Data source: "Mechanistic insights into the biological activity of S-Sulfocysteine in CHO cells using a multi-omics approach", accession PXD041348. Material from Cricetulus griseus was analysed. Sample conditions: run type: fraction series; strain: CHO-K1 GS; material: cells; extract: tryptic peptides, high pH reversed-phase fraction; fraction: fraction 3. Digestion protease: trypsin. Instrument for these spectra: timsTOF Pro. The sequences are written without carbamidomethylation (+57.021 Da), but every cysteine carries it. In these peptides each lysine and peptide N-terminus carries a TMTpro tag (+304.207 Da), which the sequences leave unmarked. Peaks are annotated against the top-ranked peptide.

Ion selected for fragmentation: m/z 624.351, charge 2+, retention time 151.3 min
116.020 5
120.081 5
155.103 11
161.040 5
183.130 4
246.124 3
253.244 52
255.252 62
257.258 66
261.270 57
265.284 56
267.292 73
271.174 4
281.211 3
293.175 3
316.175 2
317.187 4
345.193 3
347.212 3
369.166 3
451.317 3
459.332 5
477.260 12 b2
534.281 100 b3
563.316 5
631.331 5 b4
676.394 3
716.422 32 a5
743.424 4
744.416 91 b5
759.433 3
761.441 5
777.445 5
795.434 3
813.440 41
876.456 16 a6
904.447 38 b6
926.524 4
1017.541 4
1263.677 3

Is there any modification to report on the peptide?
No, none to report.

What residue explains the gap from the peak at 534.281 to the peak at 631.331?
Taking the difference yields 97.050, in agreement with proline (P), residue mass 97.053.

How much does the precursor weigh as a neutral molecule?
Evaluating 2 × (m/z − 1.00728) gives 1246.687 Da.

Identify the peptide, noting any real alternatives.
1) GDGPICLVL: 0.99

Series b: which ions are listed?
b2, b3, b4, b5 and b6.